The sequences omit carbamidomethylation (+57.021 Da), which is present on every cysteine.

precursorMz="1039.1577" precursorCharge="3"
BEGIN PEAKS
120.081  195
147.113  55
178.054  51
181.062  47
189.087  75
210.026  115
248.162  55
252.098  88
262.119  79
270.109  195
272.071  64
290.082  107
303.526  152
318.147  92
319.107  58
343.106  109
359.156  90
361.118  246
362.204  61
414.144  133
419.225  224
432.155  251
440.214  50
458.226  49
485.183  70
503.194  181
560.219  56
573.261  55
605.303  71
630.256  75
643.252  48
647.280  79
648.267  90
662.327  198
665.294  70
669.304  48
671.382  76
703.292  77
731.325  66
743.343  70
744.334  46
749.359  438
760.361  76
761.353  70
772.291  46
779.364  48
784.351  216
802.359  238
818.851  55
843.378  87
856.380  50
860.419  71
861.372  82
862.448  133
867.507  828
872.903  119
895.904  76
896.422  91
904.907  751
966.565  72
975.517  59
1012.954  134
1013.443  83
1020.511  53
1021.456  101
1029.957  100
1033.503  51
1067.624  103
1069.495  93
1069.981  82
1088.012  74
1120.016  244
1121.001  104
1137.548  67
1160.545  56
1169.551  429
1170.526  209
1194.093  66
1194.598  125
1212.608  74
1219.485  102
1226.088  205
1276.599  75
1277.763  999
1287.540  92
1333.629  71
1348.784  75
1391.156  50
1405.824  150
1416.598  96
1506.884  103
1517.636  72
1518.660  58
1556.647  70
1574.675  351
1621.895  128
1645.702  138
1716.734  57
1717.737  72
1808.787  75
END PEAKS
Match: STFNNTIVTITDPHGNAISW(diox)ASSGNM(ox)GFK, probability 75% / other, probability 25%
Explained peaks: y17^2+ = 904.907 | y22^2+ = 1169.551 | y15 = 1574.675 | y21^2+ = 1120.016 | y23^2+ = 1226.088 | immonium F = 120.081 | y19^2+ = 1012.954 | y23-CH4SO^2+ iso1 = 1194.598 | y17-CH4SO^2+ = 872.903 | y11 = 1219.485 | y20^2+ = 1069.495 | b3-H2O = 318.147 | b6-NH3 = 648.267 | y8 = 843.378 | b6-H2O = 647.280 | b7-H2O = 760.361 | y17-H2O^2+ = 895.904 | b2 = 189.087 | y24^2+ = 1276.599 | y17 = 1808.787 | y21-CH4SO^2+ = 1088.012 | y6-CH4SO = 605.303 | b8-NH3 = 860.419 | y25^2+ = 1333.629 | b6 = 665.294 | b7-NH3 = 761.353 | y22-CH4SO^2+ = 1137.548 | y23-CH4SO^2+ = 1194.093 | int GNM(ox) = 319.107 | y22-H2O^2+ = 1160.545 | y1 = 147.113 | y16^2+ = 856.380 | y6 = 669.304

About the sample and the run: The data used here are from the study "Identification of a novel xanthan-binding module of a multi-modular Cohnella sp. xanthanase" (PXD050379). The sample was taken from Cohnella sp. A xanthan-degrading Cohnella sp. isolate from spoiled food thickener was grown on LB, glucose mineral medium or xanthan mineral medium. Culture supernatant secretomes (three biological replicates per medium) were compared by label-free proteomics to find xanthan-induced enzymes, leading to the xanthanase CspXan9 and its novel CBM66 xanthan-binding module. Proteolysis: trypsin. Setup: Q Exactive HF, HCD.